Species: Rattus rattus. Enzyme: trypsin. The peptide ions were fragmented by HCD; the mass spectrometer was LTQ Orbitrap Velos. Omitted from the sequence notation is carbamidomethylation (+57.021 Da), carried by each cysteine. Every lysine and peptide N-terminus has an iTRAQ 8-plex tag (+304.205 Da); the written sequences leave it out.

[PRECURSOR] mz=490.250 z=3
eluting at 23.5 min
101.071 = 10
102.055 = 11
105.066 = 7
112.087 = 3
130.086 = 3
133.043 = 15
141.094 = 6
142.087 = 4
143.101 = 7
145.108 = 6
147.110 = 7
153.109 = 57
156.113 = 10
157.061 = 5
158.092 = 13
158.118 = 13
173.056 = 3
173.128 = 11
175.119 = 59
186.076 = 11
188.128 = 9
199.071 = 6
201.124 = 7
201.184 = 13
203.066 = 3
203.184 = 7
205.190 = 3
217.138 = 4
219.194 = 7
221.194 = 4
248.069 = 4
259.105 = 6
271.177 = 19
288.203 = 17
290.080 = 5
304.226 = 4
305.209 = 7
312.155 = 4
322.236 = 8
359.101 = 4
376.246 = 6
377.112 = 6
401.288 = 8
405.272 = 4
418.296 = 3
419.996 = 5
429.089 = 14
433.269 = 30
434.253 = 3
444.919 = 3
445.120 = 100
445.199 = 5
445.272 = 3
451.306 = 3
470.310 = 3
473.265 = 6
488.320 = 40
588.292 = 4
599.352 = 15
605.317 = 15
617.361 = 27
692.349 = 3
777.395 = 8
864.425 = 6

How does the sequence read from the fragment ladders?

At charge 3+, a precursor m/z of 490.250 gives a neutral mass of 1467.728 Da.

y ladder, read from the C-terminal end, beginning with water plus a proton (19.018):
y1 175.119: +156.101 = R
y2 288.203: +113.084 = L/I
y3 401.288: +113.085 = L/I
y4 488.320: +87.032 = S
y5 617.361: +129.041 = E
y6 777.395: +160.034 = C(+57.02)
y7 864.425: +87.030 = S
The last y ion falls 604.31 short of MH+, which corresponds to a gap that may be H + Y, or N + W, after taking off the terminal +304.21 (this step gives no order)

b-ion ladder, read starting at the N-terminus, from a single proton (1.007):
b1 433.269: +432.262 = Q with the terminal +304.21
b3 605.317: +172.048 = a gap that may be D + G (this step gives no order)
b4 692.349: +87.032 = S

So far the sequence reads Q<172.048>SCESLLR, with masses in place of the unread parts. L stands for leucine or isoleucine, which have the same mass.

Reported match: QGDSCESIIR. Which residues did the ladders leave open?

GD weighs 172.048, for the gap of 172.048.
Total: 1467.729 Da calculated, 1467.728 Da from the precursor.

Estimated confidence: 99%
Assignments: 101.071 = immonium Q, 102.055 = immonium E, 112.087 = immonium R-NH3, 133.043 = immonium C(cam), 158.092 = y1-NH3, 175.119 = y1, 271.177 = y2-NH3, 288.203 = y2, 305.209 = tag ion, 359.101 = SCE-H2O internal, 377.112 = SCE internal, 401.288 = y3, 405.272 = a1, 433.269 = b1, 470.310 = y4-H2O, 473.265 = b2-NH3, 488.320 = y4, 588.292 = b3-NH3, 599.352 = y5-H2O, 605.317 = b3, 617.361 = y5, 692.349 = b4, 777.395 = y6, 864.425 = y7